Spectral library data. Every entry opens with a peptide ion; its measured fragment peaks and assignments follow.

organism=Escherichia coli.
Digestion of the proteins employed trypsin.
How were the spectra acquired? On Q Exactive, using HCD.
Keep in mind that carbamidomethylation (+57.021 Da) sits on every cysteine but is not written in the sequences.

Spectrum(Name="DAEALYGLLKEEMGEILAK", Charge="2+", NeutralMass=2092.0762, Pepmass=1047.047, ions=[(322.19, 100), (387.15, 97, "b4"), (243.13, 80, "internal-EI"), (316.11, 75, "b3"), (187.07, 57, "b2"), (835.45, 55), (218.15, 46, "y2"), (326.17, 34), (215.14, 34, "internal-EI-CO"), (175.12, 34), (147.11, 30, "y1"), (159.07, 28, "a2"), (201.09, 28, "internal-AE"), (500.23, 25, "b5"), (331.23, 24, "y3"), (249.16, 23), (227.10, 21), (1101.54, 20), (159.09, 20), (213.09, 20), (1430.80, 19, "y13"), (1019.50, 18, "y9"), (1147.60, 17, "y10"), (334.17, 17, "internal-LYG"), (701.34, 17), (1260.69, 16, "y11"), (1400.69, 16), (720.32, 16, "b7"), (1593.85, 16, "y14"), (201.12, 15, "y2-NH3"), (1401.67, 15), (817.37, 15), (200.14, 15, "y2-H2O"), (1431.77, 14), (1594.83, 13), (1148.59, 13), (300.15, 13, "internal-GEI"), (197.13, 13), (761.41, 13), (833.40, 13, "b8")])
Confidence: secure

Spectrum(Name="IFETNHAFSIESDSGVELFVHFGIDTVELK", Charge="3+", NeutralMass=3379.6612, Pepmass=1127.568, ions=[(1158.61, 100, "y10"), (1021.56, 86, "y9"), (874.48, 74, "y8"), (260.20, 61, "y2"), (813.38, 58, "b7"), (1561.75, 46), (932.44, 41, "b17++"), (742.35, 39, "b6"), (961.46, 35, "b8 M+1"), (1258.68, 35, "y11 M+1"), (1029.47, 35, "b9-H2O"), (589.35, 34, "y5"), (233.16, 34, "a2"), (3088.73, 33), (242.15, 33), (1012.50, 33), (1257.68, 33, "y11"), (579.81, 32, "y10++"), (1562.22, 32), (704.39, 31, "y6"), (1518.85, 31), (737.84, 31, "b13-NH3++"), (960.46, 30, "b8"), (1289.62, 30, "b11"), (1022.53, 29), (389.24, 29, "y3"), (261.16, 26, "b2"), (702.87, 25, "y12++"), (286.14, 24), (762.33, 24), (599.59, 24), (371.23, 23, "y3-H2O"), (257.14, 23), (242.19, 22, "y2-H2O"), (242.69, 22), (522.22, 21)])
Confidence: probable

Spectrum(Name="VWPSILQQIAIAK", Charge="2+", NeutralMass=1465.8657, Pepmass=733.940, ions=[(127.09, 100), (258.16, 49, "a2"), (185.09, 46, "internal-PS"), (187.09, 44), (298.18, 37, "internal-PSI"), (280.17, 30, "internal-PSI-H2O"), (218.15, 30, "y2"), (286.15, 28, "b2"), (167.08, 27, "internal-PS-H2O"), (884.55, 27, "y8"), (159.09, 26, "immonium W"), (1181.72, 22, "y11"), (157.10, 22, "internal-PS-CO"), (132.08, 20), (667.38, 20, "internal-PSILQQ"), (402.27, 20, "y4"), (771.47, 19, "y7"), (370.21, 18, "internal-LQQ"), (242.15, 18, "internal-LQ"), (129.10, 18, "y1-H2O"), (1084.67, 17, "y10"), (147.11, 17, "y1"), (851.50, 14), (591.37, 13, "y11++"), (554.33, 13), (643.41, 13, "y6"), (424.22, 12), (257.12, 12, "internal-QQ"), (331.23, 12, "y3"), (411.26, 12, "internal-PSIL"), (754.45, 11, "y7-NH3"), (780.46, 11), (515.36, 11, "y5"), (539.32, 11, "internal-PSILQ"), (997.64, 11, "y9"), (353.18, 11), (130.09, 11, "y1-NH3"), (173.13, 10), (201.12, 9, "y2-NH3"), (441.24, 9, "internal-QQIA")])
Confidence: secure